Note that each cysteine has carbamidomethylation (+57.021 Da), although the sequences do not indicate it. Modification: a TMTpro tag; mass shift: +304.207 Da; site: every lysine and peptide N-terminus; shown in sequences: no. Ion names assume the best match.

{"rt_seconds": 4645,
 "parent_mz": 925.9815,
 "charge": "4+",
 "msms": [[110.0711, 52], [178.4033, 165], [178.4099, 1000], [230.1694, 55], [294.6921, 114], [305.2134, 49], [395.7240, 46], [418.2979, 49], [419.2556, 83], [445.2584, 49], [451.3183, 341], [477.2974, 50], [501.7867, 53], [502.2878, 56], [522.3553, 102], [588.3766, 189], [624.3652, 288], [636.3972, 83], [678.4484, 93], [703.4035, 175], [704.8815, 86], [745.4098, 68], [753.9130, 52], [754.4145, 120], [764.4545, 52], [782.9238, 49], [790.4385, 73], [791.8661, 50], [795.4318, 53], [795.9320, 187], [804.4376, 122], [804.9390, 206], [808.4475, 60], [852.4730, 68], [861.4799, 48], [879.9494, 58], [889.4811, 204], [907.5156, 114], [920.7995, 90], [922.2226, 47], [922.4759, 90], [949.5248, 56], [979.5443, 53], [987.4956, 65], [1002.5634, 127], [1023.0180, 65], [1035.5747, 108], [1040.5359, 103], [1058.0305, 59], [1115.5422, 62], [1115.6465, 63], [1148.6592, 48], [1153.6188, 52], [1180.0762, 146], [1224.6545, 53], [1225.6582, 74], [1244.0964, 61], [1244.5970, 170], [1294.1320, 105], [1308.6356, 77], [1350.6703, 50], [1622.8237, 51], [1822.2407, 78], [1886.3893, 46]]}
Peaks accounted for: y(1) +K at 451.3183; y(2) +H at 588.3766; y(2)++ at 294.6921; y(3) +D at 703.4035; y(4) +W at 889.4811; y(5) +L at 1002.5634; y(5)++ at 501.7867; y(6) +I at 1115.6465; y(13)++ at 922.4759; y(15)++ +HV at 1040.5359; b(2) +TA at 477.2974; b(3) +F at 624.3652; b(5) +PS at 808.4475; b(6) +V at 907.5156; b(7) +Q at 1035.5747; b(8) +I at 1148.6592; b(13)++ at 879.9494; b(17)++ at 1058.0305; b(18)++ +D at 1115.5422; b(20)++ +QE at 1244.0964; b(5)-H2O at 790.4385; H immonium at 110.0711; whole tag at 305.2134; y(5)++ isotope at 502.2878; b(20)++ isotope at 1244.5970
Possible peptides: {"TAFPSVQINTEEHVDAADQEVILWDHK": 0.99}
Mods: only the fixed ones | Calculated monoisotopic mass: 3699.9030 Da | Error: -1.6 ppm | Share of listed intensity explained: 41% | Cleavages seen: 18 of 26 | Species: Homo sapiens
Likely co-fragmented peptide: IFLSDCLACDSCM[Oxidation]TAEEGVQLSQQNAK, charge 4, m/z 925.70; its peaks: y(2) at 522.3553; y(3) at 636.3972; b(3) at 678.4484; y(4) at 764.4545; y(6) at 979.5443; b(7) at 1153.6188; b(8) at 1224.6545

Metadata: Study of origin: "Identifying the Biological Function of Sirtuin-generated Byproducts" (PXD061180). Species of origin: Homo sapiens. Conditions of this sample: strain: HCT116; material: cell lysate; extract: soluble fraction after 48-58 °C heat gradient; multiplexed treatments: water control, O-acetyl-ADP-ribose, ADP-ribose, nicotinamide, NAD, AMP (1 mM each). Proteins were cut into peptides with trypsin. Instrument: Orbitrap Fusion Lumos (fragmentation by HCD).